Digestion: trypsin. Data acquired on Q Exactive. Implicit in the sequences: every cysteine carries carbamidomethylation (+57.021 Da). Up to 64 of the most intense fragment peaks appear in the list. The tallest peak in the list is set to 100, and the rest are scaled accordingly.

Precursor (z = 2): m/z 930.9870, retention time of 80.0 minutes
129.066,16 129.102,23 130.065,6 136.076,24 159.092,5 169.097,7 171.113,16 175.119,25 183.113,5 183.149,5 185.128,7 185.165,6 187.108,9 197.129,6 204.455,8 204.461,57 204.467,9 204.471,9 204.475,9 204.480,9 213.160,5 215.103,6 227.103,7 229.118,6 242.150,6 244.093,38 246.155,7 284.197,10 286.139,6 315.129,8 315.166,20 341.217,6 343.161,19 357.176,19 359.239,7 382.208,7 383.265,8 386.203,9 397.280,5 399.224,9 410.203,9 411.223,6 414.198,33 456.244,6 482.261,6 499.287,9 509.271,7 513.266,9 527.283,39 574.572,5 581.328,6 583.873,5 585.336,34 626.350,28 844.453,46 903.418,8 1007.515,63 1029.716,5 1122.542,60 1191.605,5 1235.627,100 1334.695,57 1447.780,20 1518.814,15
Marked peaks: 175.119 y1 | 246.155 y2 | 359.239 y3 | 585.336 y5 | 844.453 y8 | 1007.515 y9 | 1122.542 y10 | 1235.627 y11 | 1334.695 y12 | 1447.780 y13 | 1518.814 y14 | 129.066 b2 | 244.093 b3 | 343.161 b4 | 414.198 b5 | 527.283 b6 | 626.350 b7 | 509.271 b6-H2O | 315.166 a4 | 386.203 a5 | 499.287 a6 | 171.113 internal-VA | 185.128 internal-AL | 185.165 internal-LV-CO | 187.108 internal-DV-CO | 213.160 internal-LV | 215.103 internal-DV | 227.103 internal-PE | 229.118 internal-ID | 284.197 internal-VAL | 286.139 internal-ADV | 357.176 internal-ADVA | 383.265 internal-VALV | 397.280 internal-ALVI | 399.224 internal-DVAL | 411.223 internal-PEIA | 136.076 immonium Y
Likeliest peptide: GADVALVIDYGTTPEIAR - 0.99
Theoretical neutral mass: 1859.9629 Da
Precursor error: -1.9 ppm
Intensity explained: 76%
Backbone bonds with an ion: 13 of 17
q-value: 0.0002